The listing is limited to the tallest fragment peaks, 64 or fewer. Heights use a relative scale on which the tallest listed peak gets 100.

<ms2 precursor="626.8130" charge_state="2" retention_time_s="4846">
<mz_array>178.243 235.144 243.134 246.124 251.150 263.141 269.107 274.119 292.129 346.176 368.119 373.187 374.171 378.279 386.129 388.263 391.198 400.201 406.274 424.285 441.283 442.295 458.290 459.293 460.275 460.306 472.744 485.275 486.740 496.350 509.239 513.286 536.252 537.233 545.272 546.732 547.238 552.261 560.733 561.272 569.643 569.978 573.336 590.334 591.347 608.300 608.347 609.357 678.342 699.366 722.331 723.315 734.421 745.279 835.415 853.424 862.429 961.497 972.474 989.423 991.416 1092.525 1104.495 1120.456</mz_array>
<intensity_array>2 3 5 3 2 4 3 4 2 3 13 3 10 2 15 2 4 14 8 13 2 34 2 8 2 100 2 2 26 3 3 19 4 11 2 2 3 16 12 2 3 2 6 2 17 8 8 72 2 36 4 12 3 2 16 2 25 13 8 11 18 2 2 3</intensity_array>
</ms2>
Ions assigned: y5 699.366, b7-H2O++ 486.740, y6 862.429, y4 513.286, b6-H2O 835.415, b8-H2O++ 552.261, y3 400.201, y7 961.497, b5-NH3 723.315, b4-NH3 537.233, b3-NH3 374.171, b7-H2O 972.474, b5-H2O 722.331, b2-H2O 274.119, b3 391.198, y2 263.141, b4-H2O 536.252, b3-H2O 373.187, b2 292.129, b8-NH3 1104.495, b6 853.424
Call: QYVYWLHML (99%)
Molecular formula: C62H85N13O13S; Calculated mass: 1251.6111 Da; Mass error: +0.3 ppm; Taxon: Homo sapiens; Order not fixed by the main ion series: Q1-Y2, M8-L9

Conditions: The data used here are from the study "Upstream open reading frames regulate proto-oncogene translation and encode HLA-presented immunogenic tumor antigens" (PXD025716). Taxonomy: Homo sapiens. Sample details: material: CD34-enriched hematopoietic progenitor cells from mobilized blood; clinical group: benign (no hematological malignancy); extract: HLA class I peptides (W6/32 immunoaffinity); method: nano-LC-MS/MS, Orbitrap Fusion Lumos, CID, positive. The peptides under study were measured in the absence of a protease digestion step. Frag. method: CID.